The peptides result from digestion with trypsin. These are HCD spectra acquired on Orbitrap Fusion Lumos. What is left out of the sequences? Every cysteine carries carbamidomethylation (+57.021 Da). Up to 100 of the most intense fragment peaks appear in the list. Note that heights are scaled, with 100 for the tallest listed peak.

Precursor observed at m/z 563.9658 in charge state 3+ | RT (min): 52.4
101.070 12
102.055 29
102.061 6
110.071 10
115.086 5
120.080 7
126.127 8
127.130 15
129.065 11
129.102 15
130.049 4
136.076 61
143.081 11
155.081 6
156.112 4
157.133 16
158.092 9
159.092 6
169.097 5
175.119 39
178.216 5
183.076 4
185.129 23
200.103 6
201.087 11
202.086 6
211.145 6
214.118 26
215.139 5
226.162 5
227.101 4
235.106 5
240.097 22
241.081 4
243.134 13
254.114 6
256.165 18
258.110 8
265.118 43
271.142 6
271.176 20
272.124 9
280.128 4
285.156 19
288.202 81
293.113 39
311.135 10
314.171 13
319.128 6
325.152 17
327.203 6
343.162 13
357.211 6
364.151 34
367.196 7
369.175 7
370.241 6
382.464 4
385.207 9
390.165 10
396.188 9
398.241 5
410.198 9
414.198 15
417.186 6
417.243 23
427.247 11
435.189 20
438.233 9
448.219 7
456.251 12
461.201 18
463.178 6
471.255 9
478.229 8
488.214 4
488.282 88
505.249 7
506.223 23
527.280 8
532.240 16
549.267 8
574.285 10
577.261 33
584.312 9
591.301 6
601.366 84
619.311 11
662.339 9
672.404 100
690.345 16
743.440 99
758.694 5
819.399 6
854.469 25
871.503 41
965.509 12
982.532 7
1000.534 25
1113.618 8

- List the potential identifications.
  1) YEAAAALEQAALAELR, 0.99

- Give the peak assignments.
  {"101.070": "Imm-Q", "102.055": "Imm-E", "115.086": "int AA-CO", "136.076": "Imm-Y", "143.081": "int AA", "157.133": "int AL-CO", "158.092": "y1-NH3", "175.119": "y1", "183.076": "int EA-H2O", "185.129": "int AL", "200.103": "int QA", "201.087": "int EA", "214.118": "int AAA", "215.139": "int LE-CO", "240.097": "int EQ-H2O", "243.134": "int LE", "254.114": "int EAA-H2O", "256.165": "int AAL", "258.110": "int EQ", "265.118": "a2", "271.142": "int QAA", "271.176": "y2-NH3", "272.124": "int EAA", "285.156": "int AAAA", "288.202": "y2", "293.113": "b2", "314.171": "int ALE", "327.203": "int AAAL", "343.162": "int EAAA", "364.151": "b3", "385.207": "int AALE", "417.243": "y3", "427.247": "y8-H2O 2+", "435.189": "b4", "471.255": "y4-NH3", "478.229": "a5", "488.214": "b5-H2O", "488.282": "y4", "506.223": "b5", "549.267": "a6", "577.261": "b6", "601.366": "y5", "672.404": "y6", "690.345": "b7", "743.440": "y7", "854.469": "y8-NH3", "871.503": "y8", "982.532": "y9-H2O", "1000.534": "y9", "1113.618": "y10"}

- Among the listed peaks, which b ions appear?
  b2, b3, b4, b5, b6 and b7.